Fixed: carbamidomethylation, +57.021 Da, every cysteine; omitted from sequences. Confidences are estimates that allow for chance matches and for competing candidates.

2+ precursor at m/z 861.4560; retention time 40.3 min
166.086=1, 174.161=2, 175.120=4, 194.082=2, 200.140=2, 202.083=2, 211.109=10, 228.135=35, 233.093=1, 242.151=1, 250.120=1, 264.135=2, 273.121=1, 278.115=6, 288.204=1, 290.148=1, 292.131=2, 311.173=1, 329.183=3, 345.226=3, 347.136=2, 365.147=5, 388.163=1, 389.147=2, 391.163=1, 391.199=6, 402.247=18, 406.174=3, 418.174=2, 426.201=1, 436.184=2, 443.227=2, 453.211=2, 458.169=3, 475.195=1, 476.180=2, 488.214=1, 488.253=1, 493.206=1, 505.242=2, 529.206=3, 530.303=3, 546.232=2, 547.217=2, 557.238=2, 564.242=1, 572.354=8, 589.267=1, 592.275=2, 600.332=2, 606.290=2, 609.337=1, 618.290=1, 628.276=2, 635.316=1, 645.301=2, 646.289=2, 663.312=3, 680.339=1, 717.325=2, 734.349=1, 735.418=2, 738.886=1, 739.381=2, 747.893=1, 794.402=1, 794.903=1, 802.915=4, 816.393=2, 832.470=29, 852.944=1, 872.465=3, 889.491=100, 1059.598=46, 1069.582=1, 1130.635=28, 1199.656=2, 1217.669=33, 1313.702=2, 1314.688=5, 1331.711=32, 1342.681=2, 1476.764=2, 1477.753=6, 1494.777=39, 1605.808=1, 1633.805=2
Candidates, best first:
* VQYNSAK[Acetyl]GPYK[Acetyl]GGLR, probability 90%
Elemental formula: C77H120N22O23
Calculated monoisotopic mass: 1720.8897 Da
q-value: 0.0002
Observed mass: 1720.897 Da
Residues whose order the peaks leave open: V1-Q2
Identified fragments: y8 (889.491); y9 (1059.598); y13 (1494.777); b2 (228.135); y11 (1217.669); y12 (1331.711); y7 (832.470); y10 (1130.635); y4 (402.247); b2-NH3 (211.109); y5 (572.354); b3 (391.199); y13-NH3 (1477.753); internal YN (278.115); internal YNS (365.147); y12-NH3 (1314.688); y1 (175.120); y14-H2O++ (802.915); y3 (345.226); y8-NH3 (872.465); y9++ (530.303); b6 (663.312); internal SAK[Acetyl] (329.183); internal QYN (406.174); internal NSAK[Acetyl] (443.227); internal YNS-H2O (347.136); y11-H2O (1199.656); b5 (592.275); b6-H2O (645.301); internal QY (292.131); b4 (505.242); y6 (735.418); y12-H2O (1313.702); y13-NH3++ (739.381); b6-NH3 (646.289); internal NS (202.083); internal QY-CO (264.135); b7-NH3 (816.393); internal YNSA (436.184); y13-H2O (1476.764); a2 (200.140); y11-H2O++ (600.332); parent-NH3++ (852.944); y13-H2O++ (738.886); internal K[Acetyl]GPY (488.253); internal AK[Acetyl] (242.151); internal NSA (273.121); internal QYNS (493.206); y11++ (609.337); y14-NH3 (1605.808); internal YN-CO (250.120); internal SAK[Acetyl]-H2O (311.173); b12-H2O++ (680.339); y2 (288.204); a6 (635.316); b4-NH3 (488.214); y13++ (747.893)

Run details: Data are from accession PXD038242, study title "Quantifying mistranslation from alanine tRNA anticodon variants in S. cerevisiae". Sample species: Saccharomyces cerevisiae. Sample conditions: material: cells; medium: medium lacking leucine and uracil. The digesting enzyme was trypsin. The instrument was Orbitrap Eclipse, and the fragmentation method was HCD.